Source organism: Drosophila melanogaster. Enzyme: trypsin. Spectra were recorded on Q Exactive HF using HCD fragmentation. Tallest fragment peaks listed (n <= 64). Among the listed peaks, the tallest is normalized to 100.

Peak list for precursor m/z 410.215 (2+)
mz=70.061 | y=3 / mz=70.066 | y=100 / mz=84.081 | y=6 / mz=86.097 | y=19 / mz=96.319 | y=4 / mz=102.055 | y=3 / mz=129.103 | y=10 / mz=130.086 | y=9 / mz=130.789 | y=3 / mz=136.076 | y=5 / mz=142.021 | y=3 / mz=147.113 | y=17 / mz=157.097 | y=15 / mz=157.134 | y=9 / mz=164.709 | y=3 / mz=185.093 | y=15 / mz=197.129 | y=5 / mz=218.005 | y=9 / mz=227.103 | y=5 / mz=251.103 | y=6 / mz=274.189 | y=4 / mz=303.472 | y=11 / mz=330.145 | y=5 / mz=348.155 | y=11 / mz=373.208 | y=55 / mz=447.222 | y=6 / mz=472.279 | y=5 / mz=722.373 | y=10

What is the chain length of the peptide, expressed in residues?
7 residues in total.

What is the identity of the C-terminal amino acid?
Lysine, i.e. K.

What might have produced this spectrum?
PSYVPEK, probability 0.98

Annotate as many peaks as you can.
70.066 → immonium P
84.081 → immonium K-NH3
102.055 → immonium E
129.103 → y(1)-H2O
130.086 → y(1)-NH3
136.076 → immonium Y
147.113 → y(1)
157.097 → a(2)
185.093 → b(2)
197.129 → internal-VP
227.103 → internal-PE
251.103 → internal-SY
330.145 → b(3)-H2O
348.155 → b(3)
373.208 → y(3)
447.222 → b(4)
472.279 → y(4)
722.373 → y(6)

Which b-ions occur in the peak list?
b2, b3 and b4.

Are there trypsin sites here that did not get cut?
There are none.

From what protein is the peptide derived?
Rab GDP dissociation inhibitor (Gdi, Q9VLB7), residues 284 to 290.

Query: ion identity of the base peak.
It is immonium P at m/z 70.066: the immonium ion of proline.